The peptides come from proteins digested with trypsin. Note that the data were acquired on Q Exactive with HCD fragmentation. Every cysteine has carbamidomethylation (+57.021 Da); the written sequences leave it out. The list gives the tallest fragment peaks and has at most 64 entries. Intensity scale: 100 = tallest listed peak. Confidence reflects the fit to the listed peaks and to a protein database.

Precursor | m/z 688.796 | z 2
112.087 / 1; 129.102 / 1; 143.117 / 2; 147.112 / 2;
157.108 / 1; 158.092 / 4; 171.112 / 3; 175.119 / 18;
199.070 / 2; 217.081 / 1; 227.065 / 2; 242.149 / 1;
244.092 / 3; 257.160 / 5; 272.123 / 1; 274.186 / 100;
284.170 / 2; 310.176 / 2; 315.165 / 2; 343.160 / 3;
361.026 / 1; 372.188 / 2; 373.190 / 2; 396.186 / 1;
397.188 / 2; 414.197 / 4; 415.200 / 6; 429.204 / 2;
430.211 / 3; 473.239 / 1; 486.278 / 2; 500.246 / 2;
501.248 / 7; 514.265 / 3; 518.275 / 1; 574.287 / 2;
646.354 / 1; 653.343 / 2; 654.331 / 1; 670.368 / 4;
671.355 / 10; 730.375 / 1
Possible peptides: {"EDADTDGVTYYK": 0.90}
Share of listed intensity explained: 7%
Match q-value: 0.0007
Measured neutral mass: 1375.577 Da
Residues whose order the peaks leave open: E1-D6, G7-V8
Peak assignments:
414.197: y(7)-H2O++
574.287: y(4)
310.176: y(2)
147.112: y(1)
227.065: b(2)-H2O
730.375: y(6)
217.081: a(2)
129.102: y(1)-H2O
473.239: y(3)